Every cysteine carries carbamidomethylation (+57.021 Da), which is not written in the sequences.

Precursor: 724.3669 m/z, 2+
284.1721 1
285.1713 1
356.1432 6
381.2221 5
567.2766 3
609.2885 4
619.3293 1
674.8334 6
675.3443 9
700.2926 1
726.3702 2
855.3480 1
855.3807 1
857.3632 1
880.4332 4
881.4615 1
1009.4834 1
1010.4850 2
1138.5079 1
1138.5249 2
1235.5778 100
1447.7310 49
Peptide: VLPEEGFGTHPHK
Conf.: secure
Other possibilities: none in contention
Mods: none
Calculated mass: 1446.7256 Da
Precursor error: -4.4 ppm
Share of listed intensity explained: 88%
Bonds covered: 8 of 12
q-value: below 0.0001
Observed mass: 1446.719 Da
Order not shown by the fragments: G6-G8, T9-H10, H12-K13
What each peak is:
y2 284.1721
y3 381.2221
y5 619.3293
y8 880.4332
y9 1009.4834
y10 1138.5249
y11 1235.5778
y12++ 674.8334
y11-H2O++ 609.2885
prec 1447.7310
internal PEE 356.1432

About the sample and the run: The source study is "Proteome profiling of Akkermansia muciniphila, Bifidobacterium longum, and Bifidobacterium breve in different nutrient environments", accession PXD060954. Sample species: Akkermansia muciniphila ATCC BAA-835. Sample details: strain: ATCC BAA-835; treatment: monoculture; medium: BHI base medium; material: cell pellet; time: 24 h. Digestion of the proteins employed trypsin. MS used: timsTOF Pro.